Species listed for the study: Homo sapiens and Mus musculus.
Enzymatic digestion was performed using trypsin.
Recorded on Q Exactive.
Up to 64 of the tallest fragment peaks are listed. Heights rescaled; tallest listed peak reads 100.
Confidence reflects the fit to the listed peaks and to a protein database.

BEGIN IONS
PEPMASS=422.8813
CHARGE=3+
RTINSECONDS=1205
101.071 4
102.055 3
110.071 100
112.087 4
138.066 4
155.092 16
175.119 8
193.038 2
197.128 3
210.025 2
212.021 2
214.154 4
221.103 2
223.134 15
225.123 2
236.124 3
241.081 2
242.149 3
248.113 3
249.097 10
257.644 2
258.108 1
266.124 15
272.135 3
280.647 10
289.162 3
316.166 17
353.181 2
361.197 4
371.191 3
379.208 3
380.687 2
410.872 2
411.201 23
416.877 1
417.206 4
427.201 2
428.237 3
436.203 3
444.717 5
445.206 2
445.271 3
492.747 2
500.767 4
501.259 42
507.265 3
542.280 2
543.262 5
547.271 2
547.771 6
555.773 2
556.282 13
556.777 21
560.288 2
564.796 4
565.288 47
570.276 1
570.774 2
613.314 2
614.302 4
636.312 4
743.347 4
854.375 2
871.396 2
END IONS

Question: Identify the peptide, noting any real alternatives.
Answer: HQLQEAN[Deamidated]RNR [0.99]

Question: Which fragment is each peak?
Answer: y1 +R at 175.119, y2 +N at 289.162, y3++ +R at 223.134, y4 +N[Deamidated] at 560.288, y4++ at 280.647, y5++ +A at 316.166, y6++ +E at 380.687, y7++ +Q at 444.717, y8++ +L at 501.259, y9++ +Q at 565.288, b2 +HQ at 266.124, b3 +L at 379.208, b4 +Q at 507.265, b5 +E at 636.312, y2-NH3 at 272.135, y3-NH3 at 428.237, y4-H2O at 542.280, y4-NH3 at 543.262, y5-NH3 at 614.302, y6-NH3 at 743.347, y7-NH3 at 871.396, y7-NH3++ at 436.203, y8-NH3++ at 492.747, y9-H2O++ at 556.282, y9-NH3++ at 556.777, b2-H2O at 248.113, b2-NH3 at 249.097, b3-H2O at 361.197, parent-H2O+++ at 416.877, parent-NH3+++ at 417.206, internal-QL-CO at 214.154, internal-QL at 242.149, internal-QE at 258.108, internal-LQE-H2O at 353.181, internal-LQE at 371.191, immonium Q at 101.071, immonium E at 102.055, immonium H at 110.071, immonium R-NH3 at 112.087

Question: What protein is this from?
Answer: Clustered mitochondria protein homolog (Cluh, Q5SW19, Mus musculus), residues 1266 to 1275.